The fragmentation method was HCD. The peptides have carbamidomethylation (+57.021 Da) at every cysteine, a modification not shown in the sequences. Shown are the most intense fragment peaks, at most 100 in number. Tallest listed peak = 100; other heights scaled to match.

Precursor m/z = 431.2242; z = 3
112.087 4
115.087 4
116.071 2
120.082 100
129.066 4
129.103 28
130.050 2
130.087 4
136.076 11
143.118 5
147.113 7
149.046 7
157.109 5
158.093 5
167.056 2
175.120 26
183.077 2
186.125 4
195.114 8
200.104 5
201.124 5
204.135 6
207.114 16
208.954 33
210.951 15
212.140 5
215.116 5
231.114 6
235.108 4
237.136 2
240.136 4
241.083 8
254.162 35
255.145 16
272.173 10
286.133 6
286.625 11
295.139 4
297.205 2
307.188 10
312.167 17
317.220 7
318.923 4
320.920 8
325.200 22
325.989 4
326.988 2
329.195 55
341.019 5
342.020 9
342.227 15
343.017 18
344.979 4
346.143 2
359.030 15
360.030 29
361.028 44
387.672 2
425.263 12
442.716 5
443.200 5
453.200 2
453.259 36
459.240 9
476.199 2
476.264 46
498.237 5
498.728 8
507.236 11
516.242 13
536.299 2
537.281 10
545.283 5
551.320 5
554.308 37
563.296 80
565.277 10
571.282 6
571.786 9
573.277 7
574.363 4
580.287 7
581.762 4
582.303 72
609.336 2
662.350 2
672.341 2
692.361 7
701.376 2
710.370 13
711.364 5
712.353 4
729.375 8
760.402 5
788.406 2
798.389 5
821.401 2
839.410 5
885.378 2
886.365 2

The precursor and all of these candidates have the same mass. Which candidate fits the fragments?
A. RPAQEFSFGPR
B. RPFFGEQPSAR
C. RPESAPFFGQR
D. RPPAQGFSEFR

Answer A: RPAQEFSFGPR. How many b and y ions does each candidate match? 12 for A, 2 for B, 2 for C and 2 for D.

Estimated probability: 99%
Peaks accounted for: 120.082 (imm F), 563.296 (y5), 582.303 (b5), 329.195 (y3), 476.264 (y4), 554.308 (a5), 453.259 (b4), 254.162 (b2), 175.120 (y1), 325.200 (b3), 312.167 (y3-NH3), 207.114 (FS-CO internal), 255.145 (y2-NH3), 710.370 (y6), 425.263 (a4), 565.277 (b5-NH3), 307.188 (b3-H2O), 272.173 (y2), 459.240 (y4-NH3), 729.375 (b6), 692.361 (y6-H2O), 711.364 (b6-H2O), 798.389 (b7-H2O), 545.283 (y5-H2O), 200.104 (AQ internal), 158.093 (y1-NH3), 157.109 (y1-H2O), 839.410 (y7), 235.108 (FS internal), 112.087 (imm R-NH3), 297.205 (a3), 701.376 (a6), 237.136 (b2-NH3), 821.401 (y7-H2O)